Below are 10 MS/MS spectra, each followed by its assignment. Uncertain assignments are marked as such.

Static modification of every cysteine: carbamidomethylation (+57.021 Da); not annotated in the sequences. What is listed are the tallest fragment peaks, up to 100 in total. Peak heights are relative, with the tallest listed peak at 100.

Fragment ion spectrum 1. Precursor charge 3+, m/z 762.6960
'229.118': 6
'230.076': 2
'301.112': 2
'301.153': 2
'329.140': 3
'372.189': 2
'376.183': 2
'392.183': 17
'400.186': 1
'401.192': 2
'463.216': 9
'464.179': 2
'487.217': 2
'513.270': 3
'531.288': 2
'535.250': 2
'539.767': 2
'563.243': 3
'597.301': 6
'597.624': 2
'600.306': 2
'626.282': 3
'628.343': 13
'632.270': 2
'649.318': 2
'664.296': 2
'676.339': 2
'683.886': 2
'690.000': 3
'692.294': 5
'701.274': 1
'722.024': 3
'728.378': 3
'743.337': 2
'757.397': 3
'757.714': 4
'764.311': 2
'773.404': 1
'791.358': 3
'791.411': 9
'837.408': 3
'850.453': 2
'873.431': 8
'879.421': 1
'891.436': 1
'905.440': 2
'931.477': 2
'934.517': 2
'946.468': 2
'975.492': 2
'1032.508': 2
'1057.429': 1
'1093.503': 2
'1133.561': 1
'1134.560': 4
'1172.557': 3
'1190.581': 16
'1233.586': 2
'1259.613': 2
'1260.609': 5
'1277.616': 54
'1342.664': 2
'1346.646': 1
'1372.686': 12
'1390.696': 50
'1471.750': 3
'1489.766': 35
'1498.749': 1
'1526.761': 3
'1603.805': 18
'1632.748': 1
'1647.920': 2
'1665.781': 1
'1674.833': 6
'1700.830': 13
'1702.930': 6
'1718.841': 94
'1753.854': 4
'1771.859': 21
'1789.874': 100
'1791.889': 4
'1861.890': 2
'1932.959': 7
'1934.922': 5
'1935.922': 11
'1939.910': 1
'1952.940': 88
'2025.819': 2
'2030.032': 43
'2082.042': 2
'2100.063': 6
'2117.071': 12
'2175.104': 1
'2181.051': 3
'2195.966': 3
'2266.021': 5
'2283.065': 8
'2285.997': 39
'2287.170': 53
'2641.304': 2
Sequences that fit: unidentified
Neutral mass: 2285.066 Da

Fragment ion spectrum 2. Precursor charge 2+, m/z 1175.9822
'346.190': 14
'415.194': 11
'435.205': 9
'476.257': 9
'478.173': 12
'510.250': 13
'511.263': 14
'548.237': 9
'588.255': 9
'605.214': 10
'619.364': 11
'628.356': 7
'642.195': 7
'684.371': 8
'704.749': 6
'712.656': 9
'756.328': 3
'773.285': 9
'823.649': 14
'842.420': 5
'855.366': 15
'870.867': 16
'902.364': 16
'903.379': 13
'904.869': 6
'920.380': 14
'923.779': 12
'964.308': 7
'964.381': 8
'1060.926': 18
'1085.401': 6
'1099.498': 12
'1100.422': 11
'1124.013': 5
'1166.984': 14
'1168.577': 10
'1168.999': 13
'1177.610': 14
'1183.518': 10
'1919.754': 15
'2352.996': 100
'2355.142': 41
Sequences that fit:
1) MTLSDPSEM(ox)DELMSEEAYEK (0.60)
2) something unlisted (0.40)
Neutral mass: 2349.950 Da
Annotated peaks: 510.250 y4, 855.366 y7, 1099.498 y9, 902.364 y15²⁺, 548.237 b5, 415.194 b4-H2O, 1166.984 parent-H2O²⁺

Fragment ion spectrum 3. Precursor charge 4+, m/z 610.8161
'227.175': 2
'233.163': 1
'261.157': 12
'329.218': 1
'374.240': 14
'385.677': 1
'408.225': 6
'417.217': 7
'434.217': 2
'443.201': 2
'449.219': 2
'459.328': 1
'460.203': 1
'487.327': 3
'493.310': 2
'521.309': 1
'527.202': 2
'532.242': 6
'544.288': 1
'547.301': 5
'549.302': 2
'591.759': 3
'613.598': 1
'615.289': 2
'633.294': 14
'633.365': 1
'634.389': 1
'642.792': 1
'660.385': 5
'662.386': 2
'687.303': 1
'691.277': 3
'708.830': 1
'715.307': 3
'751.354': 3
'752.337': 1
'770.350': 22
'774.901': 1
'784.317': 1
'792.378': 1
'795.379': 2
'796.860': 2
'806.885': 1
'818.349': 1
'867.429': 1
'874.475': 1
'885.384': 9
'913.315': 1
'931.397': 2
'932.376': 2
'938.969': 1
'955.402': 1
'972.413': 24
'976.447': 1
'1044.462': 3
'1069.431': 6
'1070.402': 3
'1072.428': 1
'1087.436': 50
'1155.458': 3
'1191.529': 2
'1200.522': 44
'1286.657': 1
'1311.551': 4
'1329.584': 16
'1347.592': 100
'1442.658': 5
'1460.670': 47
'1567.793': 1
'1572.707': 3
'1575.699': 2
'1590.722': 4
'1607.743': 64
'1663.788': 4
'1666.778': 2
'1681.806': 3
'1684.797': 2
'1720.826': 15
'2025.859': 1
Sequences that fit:
1) QLHSLQGQVYHFQDVLLQMR (0.90)
Molecular formula: C109H170N32O30S
Intensity explained: 4%
Source protein: Uncharacterized protein (Ulbp3, Q3UW27)
Position in protein: 94-113
Organism: Mus musculus
Neutral mass: 2439.235 Da
Order taken from the database: Q1-Q8, V9-Y10, H11-Q13, Q18-R20
Annotated peaks: 434.217 y3, 547.301 y4, 660.385 y5, 874.475 y7, 1286.657 y10, 774.901 y12²⁺, 1681.806 b14, 449.219 b4-NH3, 1663.788 b14-H2O, 938.969 b16-NH3²⁺

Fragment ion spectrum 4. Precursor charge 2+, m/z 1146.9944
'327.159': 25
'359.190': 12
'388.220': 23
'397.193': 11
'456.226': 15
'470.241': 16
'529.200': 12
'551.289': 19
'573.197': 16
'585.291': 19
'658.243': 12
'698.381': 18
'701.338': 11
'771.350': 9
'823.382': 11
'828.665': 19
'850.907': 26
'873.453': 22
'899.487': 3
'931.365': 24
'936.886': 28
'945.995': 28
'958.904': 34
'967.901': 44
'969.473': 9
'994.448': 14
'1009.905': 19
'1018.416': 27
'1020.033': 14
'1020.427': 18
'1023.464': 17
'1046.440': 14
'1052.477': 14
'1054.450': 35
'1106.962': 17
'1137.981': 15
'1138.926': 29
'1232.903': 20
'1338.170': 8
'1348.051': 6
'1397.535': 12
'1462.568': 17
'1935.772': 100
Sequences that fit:
1) SVATPEGECSM(ox)DDLSFYVNR (0.90)
Molecular formula: C95H145N25O37S2
Intensity explained: 28%
Source protein: A-kinase anchor protein 4 (Akap4, Q60662)
Position in protein: 204-223
Organism: Mus musculus
Neutral mass: 2291.974 Da
Order taken from the database: S1-T4, P5-E6, G7-E8, M11-F16, Y17-R20
Annotated peaks: 551.289 y4, 967.901 y16²⁺, 359.190 b4, 585.291 b6, 771.350 b8, 931.365 b9, 1018.416 b10, 958.904 y16-H2O²⁺, 1009.905 y17-NH3²⁺, 1137.981 parent-H2O²⁺, 573.197 internal PEGEC

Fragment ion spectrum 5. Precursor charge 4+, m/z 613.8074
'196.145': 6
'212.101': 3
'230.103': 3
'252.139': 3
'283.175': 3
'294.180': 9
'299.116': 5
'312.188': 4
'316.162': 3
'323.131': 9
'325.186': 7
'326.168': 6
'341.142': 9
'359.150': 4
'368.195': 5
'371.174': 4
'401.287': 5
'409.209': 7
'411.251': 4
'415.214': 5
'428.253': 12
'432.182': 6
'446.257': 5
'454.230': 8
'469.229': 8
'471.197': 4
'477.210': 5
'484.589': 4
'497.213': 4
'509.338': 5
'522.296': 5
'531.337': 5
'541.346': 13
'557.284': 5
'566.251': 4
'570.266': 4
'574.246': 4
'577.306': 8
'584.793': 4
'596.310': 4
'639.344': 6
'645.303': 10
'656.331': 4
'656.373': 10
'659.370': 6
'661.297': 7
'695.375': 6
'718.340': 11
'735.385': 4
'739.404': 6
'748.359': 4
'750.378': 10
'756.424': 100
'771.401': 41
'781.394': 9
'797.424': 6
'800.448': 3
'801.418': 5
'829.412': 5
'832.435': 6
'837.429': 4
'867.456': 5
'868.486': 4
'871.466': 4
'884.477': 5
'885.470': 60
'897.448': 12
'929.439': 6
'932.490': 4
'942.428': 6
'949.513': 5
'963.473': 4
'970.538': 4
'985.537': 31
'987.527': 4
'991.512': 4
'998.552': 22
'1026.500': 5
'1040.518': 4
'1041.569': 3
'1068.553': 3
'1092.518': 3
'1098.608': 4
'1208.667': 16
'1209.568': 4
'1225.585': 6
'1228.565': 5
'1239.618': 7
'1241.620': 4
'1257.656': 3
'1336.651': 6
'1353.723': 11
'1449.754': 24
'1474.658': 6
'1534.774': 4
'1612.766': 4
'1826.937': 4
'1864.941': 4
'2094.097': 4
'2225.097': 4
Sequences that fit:
1) QTEPATSKCPIGKLCCVLDFK (0.90)
Molecular formula: C105H174N28O33S3
Intensity explained: 10%
Source protein: Beta-defensin 22 (Defb22, Q8BVC1)
Position in protein: 44-64
Organism: Mus musculus
Neutral mass: 2451.200 Da
Order taken from the database: Q1-E3, P4-A5, T6-C9, P10-I11, G12-C15, C16-V17, F20-K21
Annotated peaks: 294.180 y2, 409.209 y3, 522.296 y4, 781.394 y6, 1239.618 y10, 1449.754 y12, 963.473 y16²⁺, 359.150 b3, 212.101 b2-H2O, 341.142 b3-H2O

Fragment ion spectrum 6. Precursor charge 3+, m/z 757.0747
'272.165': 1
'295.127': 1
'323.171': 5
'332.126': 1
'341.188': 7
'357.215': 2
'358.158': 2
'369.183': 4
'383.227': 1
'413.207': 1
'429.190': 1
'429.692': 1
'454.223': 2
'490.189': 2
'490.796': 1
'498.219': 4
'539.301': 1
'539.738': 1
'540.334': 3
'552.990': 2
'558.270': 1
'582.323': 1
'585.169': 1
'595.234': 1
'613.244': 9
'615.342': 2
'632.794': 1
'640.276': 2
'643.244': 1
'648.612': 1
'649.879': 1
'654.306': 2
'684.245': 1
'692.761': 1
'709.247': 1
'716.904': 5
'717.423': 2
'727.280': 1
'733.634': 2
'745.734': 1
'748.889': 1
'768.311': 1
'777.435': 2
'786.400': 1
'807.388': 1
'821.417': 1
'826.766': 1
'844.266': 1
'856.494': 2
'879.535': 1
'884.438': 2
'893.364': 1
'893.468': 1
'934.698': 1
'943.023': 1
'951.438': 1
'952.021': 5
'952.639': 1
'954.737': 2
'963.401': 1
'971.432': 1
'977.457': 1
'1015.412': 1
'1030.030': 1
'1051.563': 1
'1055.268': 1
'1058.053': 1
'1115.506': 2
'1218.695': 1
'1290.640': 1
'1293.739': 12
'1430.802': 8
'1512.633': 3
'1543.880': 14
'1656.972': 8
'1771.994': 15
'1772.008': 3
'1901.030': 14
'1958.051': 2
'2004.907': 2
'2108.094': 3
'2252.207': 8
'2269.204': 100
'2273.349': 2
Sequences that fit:
1) (pyro)-QGSIEDLLHSQVTLHSIRPR (0.90)
Molecular formula: C98H161N31O31
Intensity explained: 61%
Source protein: Solute carrier family 52, riboflavin transporter, member 3 (Slc52a3, Q9D6X5)
Position in protein: 240-259
Organism: Mus musculus
Neutral mass: 2268.202 Da
Order taken from the database: Q1-I4, S10-V12, T13-L14, S16-R20
Annotated peaks: 383.227 y6²⁺, 1293.739 y11, 1430.802 y12, 1543.880 y13, 1656.972 y14, 1771.994 y15, 1901.030 y16, 369.183 b4, 498.219 b5, 613.244 b6, 1290.640 b12, 821.417 b15²⁺, 595.234 b6-H2O, 2269.204 parent, 358.158 internal IED

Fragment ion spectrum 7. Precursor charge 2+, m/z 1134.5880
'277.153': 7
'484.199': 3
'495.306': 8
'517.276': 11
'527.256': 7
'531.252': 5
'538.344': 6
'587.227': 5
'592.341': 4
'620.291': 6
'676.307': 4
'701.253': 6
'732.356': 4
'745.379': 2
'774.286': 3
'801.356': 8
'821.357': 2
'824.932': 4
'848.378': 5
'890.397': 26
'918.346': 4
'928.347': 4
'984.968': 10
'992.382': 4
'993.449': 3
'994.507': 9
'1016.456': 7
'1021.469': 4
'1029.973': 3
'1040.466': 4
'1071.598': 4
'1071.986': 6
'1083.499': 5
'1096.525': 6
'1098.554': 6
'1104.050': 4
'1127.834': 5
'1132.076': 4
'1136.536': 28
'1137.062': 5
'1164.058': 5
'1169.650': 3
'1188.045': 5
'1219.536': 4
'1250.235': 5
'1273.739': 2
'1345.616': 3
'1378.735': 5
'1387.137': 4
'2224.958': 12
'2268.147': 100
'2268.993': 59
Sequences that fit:
1) GQVFDQSGAPLPNVIVEVQDR (0.50)
2) something unlisted (0.50)
Neutral mass: 2267.161 Da
Annotated peaks: 517.276 y4, 745.379 y6, 1071.598 y9, 890.397 b9, 801.356 b8-H2O, 1083.499 b11-NH3

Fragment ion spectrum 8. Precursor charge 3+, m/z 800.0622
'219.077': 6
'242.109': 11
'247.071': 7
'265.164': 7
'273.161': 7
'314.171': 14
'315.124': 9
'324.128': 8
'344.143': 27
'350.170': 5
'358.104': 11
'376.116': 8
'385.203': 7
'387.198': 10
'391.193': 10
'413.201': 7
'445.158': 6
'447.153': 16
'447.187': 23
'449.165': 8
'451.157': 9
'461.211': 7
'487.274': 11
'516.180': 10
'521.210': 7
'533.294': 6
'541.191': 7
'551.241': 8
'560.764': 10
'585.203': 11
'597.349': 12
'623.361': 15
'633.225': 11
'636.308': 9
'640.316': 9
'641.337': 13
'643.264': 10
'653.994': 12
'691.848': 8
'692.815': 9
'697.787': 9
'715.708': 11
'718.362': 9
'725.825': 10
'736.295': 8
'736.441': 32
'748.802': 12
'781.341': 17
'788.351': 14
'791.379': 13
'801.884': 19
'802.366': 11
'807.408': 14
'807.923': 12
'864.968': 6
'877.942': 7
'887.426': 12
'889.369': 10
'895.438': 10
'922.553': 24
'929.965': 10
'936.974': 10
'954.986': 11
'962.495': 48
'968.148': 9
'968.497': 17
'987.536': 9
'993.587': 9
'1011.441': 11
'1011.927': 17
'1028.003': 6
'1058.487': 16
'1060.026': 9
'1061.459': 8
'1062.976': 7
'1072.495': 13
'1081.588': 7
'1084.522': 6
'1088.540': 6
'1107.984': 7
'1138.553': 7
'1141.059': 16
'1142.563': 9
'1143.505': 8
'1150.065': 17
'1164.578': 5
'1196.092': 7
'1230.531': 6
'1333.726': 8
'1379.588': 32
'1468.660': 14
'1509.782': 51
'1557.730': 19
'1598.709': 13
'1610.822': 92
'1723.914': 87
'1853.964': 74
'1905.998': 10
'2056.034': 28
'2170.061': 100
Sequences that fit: not identified
Neutral mass: 2397.165 Da

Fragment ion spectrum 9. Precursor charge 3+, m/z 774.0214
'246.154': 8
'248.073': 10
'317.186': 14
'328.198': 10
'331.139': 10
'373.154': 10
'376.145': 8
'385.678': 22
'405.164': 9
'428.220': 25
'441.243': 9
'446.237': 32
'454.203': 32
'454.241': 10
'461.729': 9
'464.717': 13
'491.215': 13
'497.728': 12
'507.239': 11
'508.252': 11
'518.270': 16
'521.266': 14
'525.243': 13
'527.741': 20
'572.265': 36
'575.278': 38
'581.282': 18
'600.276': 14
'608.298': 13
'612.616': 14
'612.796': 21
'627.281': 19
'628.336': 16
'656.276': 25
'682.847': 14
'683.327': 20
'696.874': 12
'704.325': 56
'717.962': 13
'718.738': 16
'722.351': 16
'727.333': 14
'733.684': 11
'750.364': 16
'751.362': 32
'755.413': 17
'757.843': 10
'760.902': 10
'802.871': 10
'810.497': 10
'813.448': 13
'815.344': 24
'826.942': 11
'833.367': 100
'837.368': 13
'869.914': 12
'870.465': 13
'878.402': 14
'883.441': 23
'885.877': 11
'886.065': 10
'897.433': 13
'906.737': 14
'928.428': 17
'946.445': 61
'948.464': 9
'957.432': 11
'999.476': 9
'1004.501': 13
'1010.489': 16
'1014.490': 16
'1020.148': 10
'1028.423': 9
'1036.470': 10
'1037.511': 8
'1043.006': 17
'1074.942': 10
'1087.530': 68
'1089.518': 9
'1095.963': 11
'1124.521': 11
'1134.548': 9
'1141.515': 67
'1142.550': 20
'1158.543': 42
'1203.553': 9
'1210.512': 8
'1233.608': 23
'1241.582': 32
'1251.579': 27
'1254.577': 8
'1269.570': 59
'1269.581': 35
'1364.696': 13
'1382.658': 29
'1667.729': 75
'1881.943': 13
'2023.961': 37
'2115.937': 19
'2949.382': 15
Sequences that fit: unassigned
Neutral mass: 2319.042 Da

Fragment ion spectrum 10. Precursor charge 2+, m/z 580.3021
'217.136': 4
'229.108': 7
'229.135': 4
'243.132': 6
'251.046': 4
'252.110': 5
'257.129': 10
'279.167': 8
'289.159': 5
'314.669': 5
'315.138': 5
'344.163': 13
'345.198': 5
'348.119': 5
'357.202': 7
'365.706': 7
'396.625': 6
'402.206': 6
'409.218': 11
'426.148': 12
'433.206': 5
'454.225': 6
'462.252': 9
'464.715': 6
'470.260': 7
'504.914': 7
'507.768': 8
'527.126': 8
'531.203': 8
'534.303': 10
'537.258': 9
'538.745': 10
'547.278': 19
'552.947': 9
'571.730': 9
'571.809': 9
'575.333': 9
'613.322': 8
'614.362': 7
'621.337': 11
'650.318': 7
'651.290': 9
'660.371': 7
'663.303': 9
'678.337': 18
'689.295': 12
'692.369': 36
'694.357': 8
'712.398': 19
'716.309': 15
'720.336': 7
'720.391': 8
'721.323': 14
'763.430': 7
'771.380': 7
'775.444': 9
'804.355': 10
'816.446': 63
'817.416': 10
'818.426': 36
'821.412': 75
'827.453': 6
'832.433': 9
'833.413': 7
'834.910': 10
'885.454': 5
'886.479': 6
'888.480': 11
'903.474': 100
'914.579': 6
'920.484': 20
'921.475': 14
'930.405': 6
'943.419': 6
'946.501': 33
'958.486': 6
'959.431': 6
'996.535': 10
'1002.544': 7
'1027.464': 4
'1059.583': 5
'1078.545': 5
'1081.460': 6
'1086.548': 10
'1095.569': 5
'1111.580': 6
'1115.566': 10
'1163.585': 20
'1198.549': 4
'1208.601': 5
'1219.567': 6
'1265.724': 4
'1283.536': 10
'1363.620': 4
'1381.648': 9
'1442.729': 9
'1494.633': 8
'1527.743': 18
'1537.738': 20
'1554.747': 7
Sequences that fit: unknown
Neutral mass: 1158.590 Da

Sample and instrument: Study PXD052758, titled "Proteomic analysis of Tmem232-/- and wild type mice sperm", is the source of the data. Organism of origin: Mus musculus. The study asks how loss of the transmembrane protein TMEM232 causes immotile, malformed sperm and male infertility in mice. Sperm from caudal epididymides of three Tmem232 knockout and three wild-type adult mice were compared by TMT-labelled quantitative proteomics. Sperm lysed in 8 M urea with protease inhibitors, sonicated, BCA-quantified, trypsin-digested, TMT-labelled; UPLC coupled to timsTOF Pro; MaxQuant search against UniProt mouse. The peptides result from digestion with trypsin. These spectra were measured on timsTOF Pro. These are deconvoluted peaks, so an ion of higher charge, the precursor included, can appear at its 1+ m/z.